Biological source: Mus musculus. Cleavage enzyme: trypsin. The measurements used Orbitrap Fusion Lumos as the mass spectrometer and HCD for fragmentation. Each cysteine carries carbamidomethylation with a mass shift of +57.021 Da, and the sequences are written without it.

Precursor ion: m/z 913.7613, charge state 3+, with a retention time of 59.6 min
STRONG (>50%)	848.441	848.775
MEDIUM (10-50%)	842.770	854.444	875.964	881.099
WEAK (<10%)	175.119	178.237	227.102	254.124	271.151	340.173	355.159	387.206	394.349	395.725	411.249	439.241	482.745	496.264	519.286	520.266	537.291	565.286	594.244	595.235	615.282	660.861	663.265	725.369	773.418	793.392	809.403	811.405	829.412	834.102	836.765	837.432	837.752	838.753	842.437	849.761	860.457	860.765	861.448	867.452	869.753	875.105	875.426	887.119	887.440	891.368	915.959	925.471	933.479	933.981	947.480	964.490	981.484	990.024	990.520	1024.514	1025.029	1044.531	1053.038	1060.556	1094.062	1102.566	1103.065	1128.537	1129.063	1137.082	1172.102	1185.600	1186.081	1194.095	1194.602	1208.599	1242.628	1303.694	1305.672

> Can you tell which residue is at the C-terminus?
Arginine, written R.

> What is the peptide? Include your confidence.
RNS[Phospho]VGS[Phospho]LDSTIEGSVISSPRPHQR
Match probability: 0.98

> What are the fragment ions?
y(1) at 175.119 | y(4) at 537.291 | y(6)++ at 395.725 | y(7)++ at 439.241 | y(12)++ at 660.861 | y(16)++ at 875.964 | y(17)++ at 933.479 | y(18)++ at 990.024 | b(2) at 271.151 | b(5) at 594.244 | y(4)-NH3 at 520.266 | y(6)-NH3 at 773.418 | y(6)-NH3++ at 387.206 | y(7)-NH3 at 860.457 | y(8)-NH3 at 947.480 | y(9)-NH3 at 1060.556 | y(12)-NH3 at 1303.694 | y(16)-NH3++ at 867.452 | y(20)-H3PO4++ at 1053.038 | y(21)-H3PO4++ at 1102.566 | y(22)-H3PO4++ at 1186.081 | b(2)-NH3 at 254.124 | b(3)-H3PO4 at 340.173 | b(5)-H3PO4 at 496.264 | b(6)-H3PO4 at 663.265 | b(8)-H3PO4 at 891.368 | prec-H3PO4+++ at 881.099 | y(17)++ iso1 at 933.981 | y(18)++ iso1 at 990.520 | y(21)-H3PO4++ iso1 at 1103.065

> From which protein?
IQ motif and SEC7 domain-containing protein 2 (Iqsec2, Q5DU25), residues 1146 to 1169.

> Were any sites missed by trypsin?
1 (after R1).

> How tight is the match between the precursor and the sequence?
Theory gives m/z 913.7586; the error is then +3.0 ppm.

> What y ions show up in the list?
y1, y4, y6, y7, y12, y16, y17 and y18.